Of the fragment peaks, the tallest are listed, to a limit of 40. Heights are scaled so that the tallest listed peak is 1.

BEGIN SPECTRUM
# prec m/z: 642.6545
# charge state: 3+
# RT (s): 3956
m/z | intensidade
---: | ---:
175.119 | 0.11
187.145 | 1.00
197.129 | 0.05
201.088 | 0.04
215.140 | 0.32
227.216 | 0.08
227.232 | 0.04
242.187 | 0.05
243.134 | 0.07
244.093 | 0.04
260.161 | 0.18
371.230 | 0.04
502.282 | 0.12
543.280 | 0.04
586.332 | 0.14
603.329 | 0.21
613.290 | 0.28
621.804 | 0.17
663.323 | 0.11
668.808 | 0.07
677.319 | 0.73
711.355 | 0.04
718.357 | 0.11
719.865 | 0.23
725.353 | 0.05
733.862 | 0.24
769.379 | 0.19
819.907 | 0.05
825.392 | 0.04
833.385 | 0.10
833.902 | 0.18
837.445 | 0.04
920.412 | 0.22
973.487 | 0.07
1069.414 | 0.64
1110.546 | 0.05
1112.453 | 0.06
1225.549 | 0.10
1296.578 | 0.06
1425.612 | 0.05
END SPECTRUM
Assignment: KLEGDSTELHDQIAELQ 0.99
Formula: C81H132N22O32 | Monoisotopic mass: 1924.9378 Da | Error: +2.0 ppm | Share of listed intensity explained: 36% | Observed mass: 1924.942 Da | Residues whose order the peaks leave open: K1-L2, G4-D5, S6-L9, L16-Q17
Fragment assignments: b12²⁺ (677.32), b11²⁺ (613.29), b13²⁺ (733.86), b14²⁺ (769.38), y2 (260.16), b15²⁺ (833.90), y2-NH3 (243.13), b9 (973.49), b12-NH3²⁺ (668.81), b10 (1110.55), b13-NH3²⁺ (725.35), b2 (242.19), b5 (543.28), b15-NH3²⁺ (825.39), b3 (371.23)

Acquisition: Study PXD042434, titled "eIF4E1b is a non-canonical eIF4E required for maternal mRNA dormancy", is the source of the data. Biological source: Danio rerio. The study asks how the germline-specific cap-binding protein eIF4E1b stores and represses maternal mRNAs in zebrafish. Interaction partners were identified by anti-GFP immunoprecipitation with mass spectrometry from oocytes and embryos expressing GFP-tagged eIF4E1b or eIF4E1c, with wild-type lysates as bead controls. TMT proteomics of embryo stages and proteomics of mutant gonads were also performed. Enzyme: trypsin. Fragmentation: HCD.